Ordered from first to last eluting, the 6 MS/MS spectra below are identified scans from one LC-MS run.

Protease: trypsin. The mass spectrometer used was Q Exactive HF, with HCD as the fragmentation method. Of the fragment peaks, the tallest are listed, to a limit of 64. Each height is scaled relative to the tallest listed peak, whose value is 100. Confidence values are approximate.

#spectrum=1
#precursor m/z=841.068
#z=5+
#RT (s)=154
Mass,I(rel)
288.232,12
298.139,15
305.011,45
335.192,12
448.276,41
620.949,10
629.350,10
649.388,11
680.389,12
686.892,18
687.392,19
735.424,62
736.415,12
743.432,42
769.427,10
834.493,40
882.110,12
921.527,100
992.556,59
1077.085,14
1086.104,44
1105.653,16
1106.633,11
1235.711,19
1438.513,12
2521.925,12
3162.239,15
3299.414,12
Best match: LLSHCLLVTLAAHLPAEFTPAVHASLDKFLASVSTVLTSK
Confidence: 90%
Calculated monoisotopic mass: 4200.3021 Da
Explained intensity: 70%
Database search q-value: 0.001
Assigned peaks: 298.139 internal-PAE | 335.192 y3 | 448.276 y4 | 686.892 b13 2+ | 687.392 b13 2+ iso1 | 735.424 y7 | 743.432 b14 2+ | 834.493 y8 | 921.527 y9 | 992.556 y10 | 1086.104 y21 2+ | 1105.653 y11 | 1235.711 b12

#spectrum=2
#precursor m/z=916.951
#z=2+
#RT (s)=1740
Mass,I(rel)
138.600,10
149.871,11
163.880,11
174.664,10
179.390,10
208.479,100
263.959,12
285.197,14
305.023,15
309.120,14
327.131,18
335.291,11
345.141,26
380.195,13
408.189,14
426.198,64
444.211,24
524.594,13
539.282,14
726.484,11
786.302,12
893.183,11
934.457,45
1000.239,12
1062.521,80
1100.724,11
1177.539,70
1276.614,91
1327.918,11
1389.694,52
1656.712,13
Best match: ENTVIVDGAGTEASVNTR
Confidence: 90%
Calculated monoisotopic mass: 1831.8912 Da
Explained intensity: 59%
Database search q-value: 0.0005
Assigned peaks: 327.131 b3-H2O | 345.141 b3 | 426.198 b4-H2O | 444.211 b4 | 539.282 b5-H2O | 934.457 y9 | 1062.521 y11 | 1177.539 y12 | 1276.614 y13 | 1389.694 y14

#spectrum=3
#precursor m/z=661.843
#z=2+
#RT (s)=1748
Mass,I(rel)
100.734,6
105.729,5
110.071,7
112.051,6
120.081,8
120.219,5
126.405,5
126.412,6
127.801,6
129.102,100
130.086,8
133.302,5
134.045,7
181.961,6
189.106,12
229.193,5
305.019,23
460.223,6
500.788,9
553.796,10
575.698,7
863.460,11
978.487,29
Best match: CLKDGAGDVAFVK
Confidence: 90%
Calculated monoisotopic mass: 1321.6700 Da
Explained intensity: 63%
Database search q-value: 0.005
Assigned peaks: 120.081 immonium F | 129.102 y1-H2O | 130.086 y1-NH3 | 189.106 a2 | 460.223 b4 | 553.796 y11 2+ | 863.460 y9 | 978.487 y10

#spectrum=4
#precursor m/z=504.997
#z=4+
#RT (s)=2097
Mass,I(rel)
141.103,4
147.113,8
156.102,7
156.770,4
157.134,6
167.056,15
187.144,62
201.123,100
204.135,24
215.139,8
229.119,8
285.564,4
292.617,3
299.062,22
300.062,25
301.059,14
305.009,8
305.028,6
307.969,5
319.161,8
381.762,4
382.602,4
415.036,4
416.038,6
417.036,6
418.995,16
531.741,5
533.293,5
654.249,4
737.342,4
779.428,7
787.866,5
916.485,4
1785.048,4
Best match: DITLTSTCEHHFVTIDGK
Confidence: 99%
Calculated monoisotopic mass: 2015.9622 Da
Explained intensity: 58%
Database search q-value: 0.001
Assigned peaks: 147.113 y1 | 187.144 internal-IT-CO | 201.123 a2 | 204.135 y2 | 215.139 internal-IT | 229.119 b2 | 319.161 y3 | 533.293 y5 | 737.342 y13 2+ | 779.428 y7 | 787.866 y14 2+ | 916.485 y8

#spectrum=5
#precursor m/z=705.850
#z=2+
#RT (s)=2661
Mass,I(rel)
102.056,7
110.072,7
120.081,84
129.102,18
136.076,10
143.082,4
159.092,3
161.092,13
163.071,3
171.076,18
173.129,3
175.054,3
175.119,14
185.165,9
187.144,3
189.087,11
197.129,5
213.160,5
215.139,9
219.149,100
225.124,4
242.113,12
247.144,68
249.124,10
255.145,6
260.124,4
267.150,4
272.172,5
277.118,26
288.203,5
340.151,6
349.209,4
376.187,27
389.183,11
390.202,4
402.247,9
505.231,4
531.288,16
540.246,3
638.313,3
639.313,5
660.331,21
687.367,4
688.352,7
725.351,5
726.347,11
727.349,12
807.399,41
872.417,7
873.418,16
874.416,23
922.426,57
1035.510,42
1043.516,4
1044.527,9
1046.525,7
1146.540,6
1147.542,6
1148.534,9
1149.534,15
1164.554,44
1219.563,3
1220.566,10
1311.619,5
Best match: VFELDFEENLR
Confidence: 99%
Calculated monoisotopic mass: 1409.6827 Da
Explained intensity: 64%
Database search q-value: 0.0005
Assigned peaks: 102.056 immonium E | 120.081 immonium F | 175.119 y1 | 219.149 a2 | 247.144 b2 | 249.124 internal-FE-CO | 277.118 internal-FE | 288.203 y2 | 376.187 b3 | 390.202 internal-FEL | 402.247 y3 | 505.231 internal-FELD | 531.288 y4 | 660.331 y5 | 807.399 y6 | 922.426 y7 | 1035.510 y8 | 1146.540 y9-H2O | 1147.542 y9-H2O iso1 | 1164.554 y9 | 1219.563 b10-NH3 | 1311.619 y10

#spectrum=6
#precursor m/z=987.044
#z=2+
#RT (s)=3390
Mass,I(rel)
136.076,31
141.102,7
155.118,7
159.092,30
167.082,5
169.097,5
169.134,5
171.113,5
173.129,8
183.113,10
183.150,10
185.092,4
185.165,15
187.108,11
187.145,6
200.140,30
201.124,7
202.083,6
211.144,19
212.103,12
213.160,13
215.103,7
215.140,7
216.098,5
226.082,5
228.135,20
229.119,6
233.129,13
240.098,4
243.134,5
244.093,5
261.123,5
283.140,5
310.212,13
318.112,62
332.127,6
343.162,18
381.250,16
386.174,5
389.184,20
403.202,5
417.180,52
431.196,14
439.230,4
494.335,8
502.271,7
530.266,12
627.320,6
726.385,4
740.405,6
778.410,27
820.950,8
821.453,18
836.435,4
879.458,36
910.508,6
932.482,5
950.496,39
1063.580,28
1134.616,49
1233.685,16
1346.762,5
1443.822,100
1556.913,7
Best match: CDVVLPLVAIATPIEYTR
Confidence: 99%
Calculated monoisotopic mass: 1972.0703 Da
Explained intensity: 71%
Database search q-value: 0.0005
Assigned peaks: 136.076 immonium Y | 171.113 internal-VA | 183.150 internal-LP-CO | 185.165 internal-VL-CO | 187.108 internal-DV-CO | 211.144 internal-LP | 213.160 internal-VL | 215.103 internal-DV | 215.140 internal-IE-CO | 243.134 internal-IE | 310.212 internal-VLP | 318.112 b3 | 381.250 internal-PLVA | 389.184 a4 | 417.180 b4 | 439.230 y3 | 494.335 internal-PLVAI | 502.271 a5 | 530.266 b5 | 627.320 b6 | 740.405 b7 | 778.410 y6 | 821.453 b8-H2O | 879.458 y7 | 910.508 b9 | 932.482 y8-H2O | 950.496 y8 | 1063.580 y9 | 1134.616 y10 | 1233.685 y11 | 1346.762 y12 | 1443.822 y13 | 1556.913 y14